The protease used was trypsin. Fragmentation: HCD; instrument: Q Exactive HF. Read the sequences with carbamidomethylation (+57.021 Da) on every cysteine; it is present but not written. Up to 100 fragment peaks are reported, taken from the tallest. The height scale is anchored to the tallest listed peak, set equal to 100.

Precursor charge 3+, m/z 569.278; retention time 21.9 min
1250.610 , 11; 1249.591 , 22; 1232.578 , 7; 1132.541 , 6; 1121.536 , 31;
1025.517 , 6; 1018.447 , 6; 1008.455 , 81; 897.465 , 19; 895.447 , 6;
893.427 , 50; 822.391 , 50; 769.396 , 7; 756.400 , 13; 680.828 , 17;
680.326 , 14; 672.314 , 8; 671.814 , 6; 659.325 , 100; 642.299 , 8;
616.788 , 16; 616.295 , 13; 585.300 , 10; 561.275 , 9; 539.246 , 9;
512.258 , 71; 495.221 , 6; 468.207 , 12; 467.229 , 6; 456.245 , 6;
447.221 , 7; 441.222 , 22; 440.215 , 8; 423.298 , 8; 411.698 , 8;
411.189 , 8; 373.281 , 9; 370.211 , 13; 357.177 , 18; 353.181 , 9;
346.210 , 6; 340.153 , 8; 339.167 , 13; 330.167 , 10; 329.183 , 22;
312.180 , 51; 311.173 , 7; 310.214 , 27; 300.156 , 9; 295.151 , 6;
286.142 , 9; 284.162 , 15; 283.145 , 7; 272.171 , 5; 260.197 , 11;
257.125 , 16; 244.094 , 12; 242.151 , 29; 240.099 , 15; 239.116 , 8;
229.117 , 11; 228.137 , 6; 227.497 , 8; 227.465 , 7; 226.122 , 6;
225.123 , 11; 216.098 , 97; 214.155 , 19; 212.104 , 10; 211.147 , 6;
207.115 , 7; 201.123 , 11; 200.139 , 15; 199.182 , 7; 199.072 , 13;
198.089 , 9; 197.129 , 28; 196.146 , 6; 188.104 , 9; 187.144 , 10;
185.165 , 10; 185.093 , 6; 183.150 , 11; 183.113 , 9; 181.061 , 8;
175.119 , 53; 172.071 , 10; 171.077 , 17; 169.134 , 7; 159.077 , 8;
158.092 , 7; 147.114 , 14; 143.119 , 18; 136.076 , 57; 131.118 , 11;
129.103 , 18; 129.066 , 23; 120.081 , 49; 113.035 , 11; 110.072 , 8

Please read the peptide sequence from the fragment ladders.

The precursor ion (m/z 569.278, charge 3+) has a neutral mass of 1704.812 Da.

The y series is read from the C-terminus and starts from water plus a proton (19.018):
y1 175.119: +156.101 = R
y2 312.180: +137.061 = H
y3 441.222: +129.042 = E
y4 512.258: +71.036 = A
y5 659.325: +147.067 = F
y6 822.391: +163.066 = Y
y7 893.427: +71.036 = A
y8 1008.455: +115.028 = D
y9 1121.536: +113.081 = L/I
y10 1249.591: +128.055 = Q
From the last y ion up to MH+: 456.23 = an unresolved gap

b series read N-terminus first; origin at a proton (1.007):
b2 216.098: +215.091 = a gap (could be N + T, or Q + S, in either order)
b3 329.183: +113.085 = L/I
b5 585.300: +256.117 = perhaps Q + Q

The complement of y 1249.591 lies 128.05 from b 329.183: Q

Sequence with mass gaps: [215.091]LQQLDAYFAEHR. Leu and Ile weigh the same, so both are written L.

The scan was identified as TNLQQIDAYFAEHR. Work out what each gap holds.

Gap 215.091 -> TN (215.091)
Peptide mass: 1704.822 Da (calculated).

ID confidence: 0.99
Explained peaks:
175.119  y1
312.180  y2
441.222  y3
512.258  y4
659.325  y5
330.167  y5(2+)
822.391  y6
411.698  y6(2+)
893.427  y7
447.221  y7(2+)
1008.455  y8
1121.536  y9
561.275  y9(2+)
1249.591  y10
216.098  b2
329.183  b3
585.300  b5
158.092  y1-NH3
295.151  y2-NH3
642.299  y5-NH3
1232.578  y10-NH3
616.295  y10-H2O(2+)
616.788  y10-NH3(2+)
680.326  y11-H2O(2+)
198.089  b2-H2O
199.072  b2-NH3
311.173  b3-H2O
440.215  b4-NH3
188.104  a2
200.139  int(NL-CO)
201.123  int(ID-CO)
214.155  int(LQ-CO)
228.137  int(NL)
229.117  int(ID)
242.151  int(LQ)
257.125  int(QQ)
300.156  int(IDA)
357.177  int(QID)
370.211  int(LQQ)
110.072  imm H
120.081  imm F
136.076  imm Y
680.828  y11-H2O(2+) M+1